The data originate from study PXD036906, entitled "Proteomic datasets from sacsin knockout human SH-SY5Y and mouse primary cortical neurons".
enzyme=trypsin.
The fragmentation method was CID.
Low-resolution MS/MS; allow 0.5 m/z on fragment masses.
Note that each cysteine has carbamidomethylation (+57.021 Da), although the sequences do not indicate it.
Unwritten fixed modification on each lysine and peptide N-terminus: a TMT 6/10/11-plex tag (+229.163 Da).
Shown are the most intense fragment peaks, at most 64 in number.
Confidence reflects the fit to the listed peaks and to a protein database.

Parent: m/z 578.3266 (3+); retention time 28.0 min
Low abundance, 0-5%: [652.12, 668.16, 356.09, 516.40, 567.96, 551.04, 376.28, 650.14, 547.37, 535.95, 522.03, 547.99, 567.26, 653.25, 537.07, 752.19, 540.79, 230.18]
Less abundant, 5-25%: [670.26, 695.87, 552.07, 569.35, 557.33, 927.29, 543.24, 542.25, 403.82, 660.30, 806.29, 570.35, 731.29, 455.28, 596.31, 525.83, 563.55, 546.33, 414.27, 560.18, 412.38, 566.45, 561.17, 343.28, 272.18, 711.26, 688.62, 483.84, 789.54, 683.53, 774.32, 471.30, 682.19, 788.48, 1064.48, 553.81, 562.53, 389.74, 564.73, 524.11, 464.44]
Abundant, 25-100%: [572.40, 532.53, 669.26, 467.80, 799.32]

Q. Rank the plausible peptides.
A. LQVVHQEQQAAPR
Confidence: firm

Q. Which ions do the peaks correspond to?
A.
parent-H2O^3+ 572.40
b7^2+ or y9^2+ 532.53
b4 669.26
b6^2+ 467.80
y7 799.32
y12^2+ or b10^2+ 695.87
y8 927.29
y5 542.25
b5^2+ 403.82
b9^2+ 660.30
b5 806.29
b11^2+ 731.29
y8-H2O^2+ 455.28
b8^2+ 596.31
y4 414.27
b1 or y3 343.28
y2 272.18
b2 471.30
b5-H2O 788.48
y9 1064.48

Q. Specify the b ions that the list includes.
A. b2, b4, b5, b6, b8, b9 and b11.

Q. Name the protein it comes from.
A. mRNA-decapping enzyme 1B (Dcp1b, Q3U564), residues 444 to 456.

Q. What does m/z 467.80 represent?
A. The peak at m/z 467.80 belongs to b6^2+, i.e. the first 6 residues (LQVVHQ), charge 2+.

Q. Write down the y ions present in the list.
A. y2, y4, y5, y7, y8 and y9.